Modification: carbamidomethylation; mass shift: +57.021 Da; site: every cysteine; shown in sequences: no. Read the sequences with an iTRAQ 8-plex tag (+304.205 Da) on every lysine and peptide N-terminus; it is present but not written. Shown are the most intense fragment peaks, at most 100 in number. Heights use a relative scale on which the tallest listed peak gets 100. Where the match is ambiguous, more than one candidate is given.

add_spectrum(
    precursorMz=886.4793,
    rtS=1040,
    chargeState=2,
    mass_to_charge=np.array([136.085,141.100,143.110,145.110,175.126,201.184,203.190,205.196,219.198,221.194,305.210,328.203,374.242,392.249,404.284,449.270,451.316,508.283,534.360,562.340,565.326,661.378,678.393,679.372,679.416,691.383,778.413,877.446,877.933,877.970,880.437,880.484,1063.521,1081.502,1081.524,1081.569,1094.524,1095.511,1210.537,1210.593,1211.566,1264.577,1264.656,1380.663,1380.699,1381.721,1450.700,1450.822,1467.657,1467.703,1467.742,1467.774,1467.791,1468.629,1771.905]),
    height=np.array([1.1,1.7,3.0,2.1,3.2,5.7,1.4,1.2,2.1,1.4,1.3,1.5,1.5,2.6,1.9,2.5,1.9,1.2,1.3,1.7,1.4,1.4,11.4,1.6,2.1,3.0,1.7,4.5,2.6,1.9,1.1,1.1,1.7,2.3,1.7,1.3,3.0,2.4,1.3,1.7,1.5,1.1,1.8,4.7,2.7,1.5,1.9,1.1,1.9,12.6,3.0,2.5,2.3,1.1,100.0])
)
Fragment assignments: whole tag = 305.210, y3-NH3 = 328.203, b1 = 392.249, b2 = 449.270, y4 = 508.283, a3 = 534.360, b3 = 562.340, y6-NH3 = 661.378, y6 = 678.393, b4 = 691.383, b5 = 778.413, precursor-H2O(2+) = 877.446, precursor-NH3(2+) = 877.933, y8 = 880.437, y10-H2O = 1063.521, y10 = 1081.524, b8 = 1094.524, y11 = 1210.593, b10 = 1264.656, y13 = 1380.663, b12-NH3 = 1467.703, precursor = 1771.905
Candidate: SGLESNSDLGYGIR (near certain)
Calculated mass: 1770.9055 Da | From protein: Protein KAKU4 (Ahy_B08g089639, A0A444XYE4) | Protein's organism: Arachis hypogaea | Residues the ladder does not order: S7-D8, L9-G10, Y11-R14

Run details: Organism(s): Arachis hypogaea. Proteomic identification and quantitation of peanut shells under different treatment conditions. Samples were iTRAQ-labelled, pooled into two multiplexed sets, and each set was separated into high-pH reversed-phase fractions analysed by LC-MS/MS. Sample details: run type: fraction series; material: shell; extract: high-pH reversed-phase peptide fraction; itraq channels: mixed treatment conditions. Protease used: trypsin. Acquired on TripleTOF 5600.